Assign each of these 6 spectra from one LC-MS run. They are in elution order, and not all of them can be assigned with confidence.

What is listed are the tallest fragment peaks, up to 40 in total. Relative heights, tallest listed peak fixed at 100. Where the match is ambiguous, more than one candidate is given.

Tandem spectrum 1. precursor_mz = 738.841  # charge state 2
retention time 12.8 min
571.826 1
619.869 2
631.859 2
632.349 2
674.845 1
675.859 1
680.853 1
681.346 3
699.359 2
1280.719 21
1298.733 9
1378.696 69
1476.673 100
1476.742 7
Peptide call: VVQRS(ph)SLS(ph)RER (very low) or VVQRS(ph)S(ph)LSRER (very low) or VVQRSS(ph)LS(ph)RER (very low)
Too few site-determining ions to place the modification firmly.
Measured neutral mass: 1475.667 Da
Peak annotations for the first candidate: 1476.673 parent

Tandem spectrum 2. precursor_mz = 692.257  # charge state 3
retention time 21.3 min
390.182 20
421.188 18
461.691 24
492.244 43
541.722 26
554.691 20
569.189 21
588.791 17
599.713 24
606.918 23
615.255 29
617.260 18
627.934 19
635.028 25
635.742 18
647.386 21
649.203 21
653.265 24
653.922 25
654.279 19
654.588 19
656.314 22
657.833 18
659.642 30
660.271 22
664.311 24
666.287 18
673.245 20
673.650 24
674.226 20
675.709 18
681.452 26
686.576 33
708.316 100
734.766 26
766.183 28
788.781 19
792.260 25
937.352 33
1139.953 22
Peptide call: KS(ph)PSSDS(ph)WTC(cam)ADTSTER (very low) or KS(ph)PSSDSWT(ph)C(cam)ADTSTER (very low) or KS(ph)PSS(ph)DSWTC(cam)ADTSTER (very low) or KS(ph)PS(ph)SDSWTC(cam)ADTSTER (very low)
Too few site-determining ions to place the modification firmly.
Measured neutral mass: 2073.749 Da
Peak annotations for the first candidate: 492.244 y4 | 708.316 y6 | 390.182 y7^2 | 792.260 b13^2 | 461.691 y8-NH3^2 | 937.352 b8-H3PO4 | 599.713 b10-H3PO4^2 | 675.709 b11-NH3^2 | 686.576 parent-NH3^3

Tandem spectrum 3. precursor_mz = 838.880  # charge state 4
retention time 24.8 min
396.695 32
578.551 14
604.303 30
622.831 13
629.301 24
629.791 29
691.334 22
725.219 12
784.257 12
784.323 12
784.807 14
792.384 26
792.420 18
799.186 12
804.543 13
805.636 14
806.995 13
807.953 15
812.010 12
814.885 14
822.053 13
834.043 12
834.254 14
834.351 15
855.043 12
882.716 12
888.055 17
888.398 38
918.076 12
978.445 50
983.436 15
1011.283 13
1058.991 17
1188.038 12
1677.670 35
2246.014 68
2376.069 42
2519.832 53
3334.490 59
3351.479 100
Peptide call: SDSIRPALNS(ph)PVERPSSDQEEGETSAQTER (low) or S(ph)DSIRPALNSPVERPSSDQEEGETSAQTER (very low) or SDS(ph)IRPALNSPVERPSSDQEEGETSAQTER (very low)
Too few site-determining ions to place the modification firmly.
Measured neutral mass: 3351.491 Da
Peak annotations for the first candidate: 604.303 y5 | 691.334 y6 | 792.384 y7 | 396.695 y7^2 | 978.445 y9 | 1058.991 b19^2 | 2246.014 b20 | 1188.038 b21^2 | 888.055 b24^3 | 983.436 b27^3

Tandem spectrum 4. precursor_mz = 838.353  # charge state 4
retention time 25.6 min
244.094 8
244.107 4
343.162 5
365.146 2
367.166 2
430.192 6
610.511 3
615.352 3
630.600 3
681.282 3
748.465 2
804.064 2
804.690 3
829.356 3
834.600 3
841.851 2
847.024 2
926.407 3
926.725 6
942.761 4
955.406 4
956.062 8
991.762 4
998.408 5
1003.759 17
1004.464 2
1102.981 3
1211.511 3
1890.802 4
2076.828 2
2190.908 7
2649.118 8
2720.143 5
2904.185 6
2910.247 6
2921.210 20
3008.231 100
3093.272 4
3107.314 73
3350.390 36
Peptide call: DQVSGSGANNTEWDTGY(ph)DSDERRDAPSVNK (fairly high)
Protein's organism: Homo sapiens; Measured neutral mass: 3349.383 Da; Residues whose order the peaks leave open: D1-Q2, S6-G7, N9-E12, W13-D14, T15-D24, A25-P26, S27-K30
Peak annotations: 615.352 y6 | 630.600 y16^3 | 2190.908 y18 | 2649.118 y22 | 2720.143 y23 | 955.406 y25^3 | 2921.210 y26 | 3008.231 y27 | 3107.314 y28 | 244.094 b2 | 343.162 b3 | 430.192 b4 | 2904.185 b26 | 3350.390 parent

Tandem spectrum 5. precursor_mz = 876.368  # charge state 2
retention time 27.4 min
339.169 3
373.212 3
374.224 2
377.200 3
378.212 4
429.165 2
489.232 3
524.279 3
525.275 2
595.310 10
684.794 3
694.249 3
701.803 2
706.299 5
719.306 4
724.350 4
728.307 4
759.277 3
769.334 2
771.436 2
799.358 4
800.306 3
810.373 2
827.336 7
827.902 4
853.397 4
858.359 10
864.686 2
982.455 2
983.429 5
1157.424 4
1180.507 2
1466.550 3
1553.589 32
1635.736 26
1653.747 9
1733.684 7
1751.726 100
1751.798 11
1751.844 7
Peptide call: VVSSTS(ph)EEEEAFTEK (medium) or VVSST(ph)SEEEEAFTEK (very low) or VVSS(ph)TSEEEEAFTEK (very low)
Too few site-determining ions to place the modification firmly.
Protein's organism: Homo sapiens; Measured neutral mass: 1750.721 Da
Peak annotations for the first candidate: 377.200 y3 | 524.279 y4 | 595.310 y5 | 724.350 y6 | 853.397 y7 | 982.455 y8 | 1466.550 y12 | 1553.589 y13 | 373.212 b4 | 1157.424 b10 | 1180.507 y10-H3PO4 | 684.794 y12-H3PO4^2 | 728.307 y13-H3PO4^2 | 1751.726 parent

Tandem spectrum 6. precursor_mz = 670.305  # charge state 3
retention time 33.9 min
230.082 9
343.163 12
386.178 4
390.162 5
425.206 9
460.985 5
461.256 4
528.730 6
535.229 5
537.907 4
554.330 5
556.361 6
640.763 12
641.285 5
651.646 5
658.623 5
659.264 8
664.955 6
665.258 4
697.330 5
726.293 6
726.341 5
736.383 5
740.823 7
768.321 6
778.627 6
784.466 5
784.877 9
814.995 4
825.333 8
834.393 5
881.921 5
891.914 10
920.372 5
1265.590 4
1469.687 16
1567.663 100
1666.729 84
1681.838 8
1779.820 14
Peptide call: DNLVSSIHTDDS(ph)LEVER (medium) or DNLVSSIHT(ph)DDSLEVER (very low)
Too few site-determining ions to place the modification firmly.
Protein's organism: Homo sapiens; Measured neutral mass: 2007.893 Da
Peak annotations for the first candidate: 640.763 y10^2 | 740.823 y12^2 | 1567.663 y13 | 1666.729 y14 | 1779.820 y15 | 230.082 b2 | 343.163 b3 | 1469.687 y13-H3PO4 | 784.877 y14-H3PO4^2 | 1681.838 y15-H3PO4 | 425.206 b4-NH3

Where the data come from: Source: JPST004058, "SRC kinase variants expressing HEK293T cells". The sample was taken from Homo sapiens. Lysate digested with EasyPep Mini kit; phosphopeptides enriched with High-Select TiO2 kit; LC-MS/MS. Recorded for this sample: strain: HEK293T; material: cell lysate; extract: TiO2 phosphopeptide enrichment; genotype: GFP only (control). Cleavage enzyme: trypsin.